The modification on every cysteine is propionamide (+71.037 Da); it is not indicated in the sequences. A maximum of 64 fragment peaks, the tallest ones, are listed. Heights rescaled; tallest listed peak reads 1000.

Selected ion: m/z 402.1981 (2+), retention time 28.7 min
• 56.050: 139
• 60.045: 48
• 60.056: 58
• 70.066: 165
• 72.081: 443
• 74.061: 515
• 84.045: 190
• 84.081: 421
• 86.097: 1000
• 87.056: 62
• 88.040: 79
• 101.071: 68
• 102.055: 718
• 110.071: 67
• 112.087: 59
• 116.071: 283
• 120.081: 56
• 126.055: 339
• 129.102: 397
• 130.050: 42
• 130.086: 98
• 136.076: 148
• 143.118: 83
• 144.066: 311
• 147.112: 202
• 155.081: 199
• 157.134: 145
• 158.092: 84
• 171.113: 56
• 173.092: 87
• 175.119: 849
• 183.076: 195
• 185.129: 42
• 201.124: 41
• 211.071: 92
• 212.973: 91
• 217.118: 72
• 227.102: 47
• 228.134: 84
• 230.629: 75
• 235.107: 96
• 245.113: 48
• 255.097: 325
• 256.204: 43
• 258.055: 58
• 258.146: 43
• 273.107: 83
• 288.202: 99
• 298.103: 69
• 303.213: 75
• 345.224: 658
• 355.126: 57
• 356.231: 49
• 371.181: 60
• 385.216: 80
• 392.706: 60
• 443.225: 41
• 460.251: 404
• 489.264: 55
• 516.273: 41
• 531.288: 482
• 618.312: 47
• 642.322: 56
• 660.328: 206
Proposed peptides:
1) (ac)-TEADGLR	very strong, 99%
Formula: C32H54N10O14
Calculated mass: 802.3821 Da
Share of listed intensity explained: 59%
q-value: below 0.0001
Observed mass: 802.382 Da
Residues the ladder does not order: none
Matched peaks: 74.061 -> T immonium | 84.045 -> E-H2O immonium | 86.097 -> L/I immonium | 88.040 -> D immonium | 102.055 -> E immonium | 112.087 -> R-NH3 immonium | 116.071 -> a1 | 143.118 -> int. GL-CO | 144.066 -> b1 | 158.092 -> y1-NH3 | 171.113 -> int. GL | 175.119 -> y1 | 230.629 -> y4²⁺ | 245.113 -> a2 | 255.097 -> b2-H2O | 273.107 -> b2 | 288.202 -> y2 | 345.224 -> y3 | 443.225 -> y4-NH3 | 460.251 -> y4 | 531.288 -> y5 | 642.322 -> y6-H2O | 660.328 -> y6

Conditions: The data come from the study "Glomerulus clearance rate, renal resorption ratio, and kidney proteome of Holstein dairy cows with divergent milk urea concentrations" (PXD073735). Taxonomy: Bos taurus. Sample details: strain: German Holstein; material: kidney cortex and medulla; medium: total mixed ration, 15% crude protein. Peptides were produced with trypsin as the protease. Data were collected on Q Exactive HF.